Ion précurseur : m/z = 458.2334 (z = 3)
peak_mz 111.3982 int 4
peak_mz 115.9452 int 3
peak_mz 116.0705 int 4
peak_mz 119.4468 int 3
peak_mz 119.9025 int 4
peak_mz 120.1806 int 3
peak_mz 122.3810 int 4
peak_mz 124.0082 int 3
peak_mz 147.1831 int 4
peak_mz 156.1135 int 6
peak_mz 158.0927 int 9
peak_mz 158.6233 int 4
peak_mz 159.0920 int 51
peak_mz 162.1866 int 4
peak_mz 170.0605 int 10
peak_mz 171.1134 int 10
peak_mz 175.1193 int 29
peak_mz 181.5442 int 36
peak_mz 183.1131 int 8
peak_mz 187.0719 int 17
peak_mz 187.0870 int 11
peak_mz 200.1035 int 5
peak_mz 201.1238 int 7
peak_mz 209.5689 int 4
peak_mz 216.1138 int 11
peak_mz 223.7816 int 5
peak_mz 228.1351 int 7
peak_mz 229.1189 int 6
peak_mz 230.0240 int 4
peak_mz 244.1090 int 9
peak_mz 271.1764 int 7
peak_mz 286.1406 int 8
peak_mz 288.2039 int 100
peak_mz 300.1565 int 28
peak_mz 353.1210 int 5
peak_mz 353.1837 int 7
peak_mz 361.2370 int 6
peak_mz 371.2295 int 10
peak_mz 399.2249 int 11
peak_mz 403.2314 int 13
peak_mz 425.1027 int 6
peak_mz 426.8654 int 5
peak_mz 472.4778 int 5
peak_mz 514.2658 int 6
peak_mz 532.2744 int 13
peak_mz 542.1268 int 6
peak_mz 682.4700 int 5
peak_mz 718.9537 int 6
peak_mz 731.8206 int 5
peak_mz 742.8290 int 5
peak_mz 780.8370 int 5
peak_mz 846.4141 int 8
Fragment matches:
| m/z | ion |
|---|---|
| 158.0927 | y_1-NH3+ |
| 159.0920 | imm(W) |
| 171.1134 | b_2+ |
| 175.1193 | y_1+ |
| 187.0719 | internal-GE |
| 200.1035 | internal-QA |
| 201.1238 | internal-EV-CO |
| 216.1138 | internal-GW-CO |
| 228.1351 | internal-VQ |
| 229.1189 | internal-EV |
| 244.1090 | internal-GW |
| 271.1764 | y_2-NH3+ |
| 286.1406 | internal-GEV |
| 288.2039 | y_2+ |
| 300.1565 | b_3+ |
| 371.2295 | a_4+ |
| 399.2249 | b_4+ |
| 403.2314 | y_3+ |
| 514.2658 | y_4-H2O+ |
| 532.2744 | y_4+ |
| 846.4141 | y_7+ |
Possible identities:
1) LGEVQAGWEDLR	0.99
PTMs: none | Molecular formula: C60H93N17O20 | Explained intensity: 66% | Protein match: Spectrin beta chain (Sptbn2, Q68FG2) | Position in protein: 1040-1051 | Observed mass: 1371.678 Da | Residues the ladder does not order: L1-G2, A6-W8

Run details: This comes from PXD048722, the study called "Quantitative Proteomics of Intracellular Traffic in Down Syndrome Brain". The sample was taken from Mus musculus. Sample details: strain: Ts65Dn x B6C3F1 offspring; material: cerebral cortex synaptic fraction; extract: Triton-insoluble synaptic fraction. Proteolysis: trypsin. Acquisition was done on Orbitrap Fusion.